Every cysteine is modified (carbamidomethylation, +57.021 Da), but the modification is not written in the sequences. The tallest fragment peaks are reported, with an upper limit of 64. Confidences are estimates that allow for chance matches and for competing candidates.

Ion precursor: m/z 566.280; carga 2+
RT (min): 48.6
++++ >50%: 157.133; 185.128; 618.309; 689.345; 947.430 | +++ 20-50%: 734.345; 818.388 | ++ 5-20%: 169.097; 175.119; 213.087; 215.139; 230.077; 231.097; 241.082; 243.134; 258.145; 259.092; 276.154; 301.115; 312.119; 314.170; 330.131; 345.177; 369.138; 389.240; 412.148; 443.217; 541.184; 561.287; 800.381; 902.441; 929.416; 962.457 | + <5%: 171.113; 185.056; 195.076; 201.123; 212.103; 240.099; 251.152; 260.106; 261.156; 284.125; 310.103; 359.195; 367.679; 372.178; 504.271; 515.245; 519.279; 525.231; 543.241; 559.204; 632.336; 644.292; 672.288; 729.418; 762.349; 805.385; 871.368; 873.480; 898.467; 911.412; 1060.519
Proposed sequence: ALEEAGGDIEK (confidence 99%)
Chemical formula: C47H78N12O20 | Explained intensity: 76% | Backbone bonds with an ion: 9 of 10 | Organism: Aquifex aeolicus | Precursor neutral mass: 1130.545 Da | Order not shown by the fragments: E10-K11
Fragment assignments:
m/z 157.13: a2
m/z 185.13: b2
m/z 215.14: int. LE-CO
m/z 230.08: int. GGD
m/z 231.10: int. EE-CO
m/z 241.08: int. EE-H2O
m/z 243.13: int. LE
m/z 258.15: y2-H2O
m/z 259.09: int. EE
m/z 276.15: y2
m/z 301.12: int. AGGD
m/z 312.12: int. EEA-H2O
m/z 314.17: b3
m/z 330.13: int. EEA
m/z 345.18: y7 2+
m/z 372.18: int. LEE
m/z 389.24: y3
m/z 443.22: b4
m/z 504.27: y4
m/z 561.29: y5
m/z 618.31: y6
m/z 689.35: y7
m/z 800.38: y8-H2O
m/z 818.39: y8
m/z 929.42: y9-H2O
m/z 947.43: y9
m/z 1060.52: y10

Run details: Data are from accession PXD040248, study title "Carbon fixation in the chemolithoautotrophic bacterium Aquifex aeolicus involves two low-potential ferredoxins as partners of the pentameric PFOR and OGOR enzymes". Biological source: Aquifex aeolicus. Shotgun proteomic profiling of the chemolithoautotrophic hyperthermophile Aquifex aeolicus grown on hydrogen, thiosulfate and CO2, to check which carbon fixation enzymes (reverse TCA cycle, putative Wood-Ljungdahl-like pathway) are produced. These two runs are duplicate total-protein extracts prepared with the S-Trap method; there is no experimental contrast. Sample details: strain: VF5; material: cells; medium: SME mineral medium with thiosulfate under H2/CO2; time: late exponential phase; extract: total protein extract (5% SDS), S-Trap digestion. The enzyme used for digestion was trypsin. How were the spectra acquired? On Q Exactive, using HCD.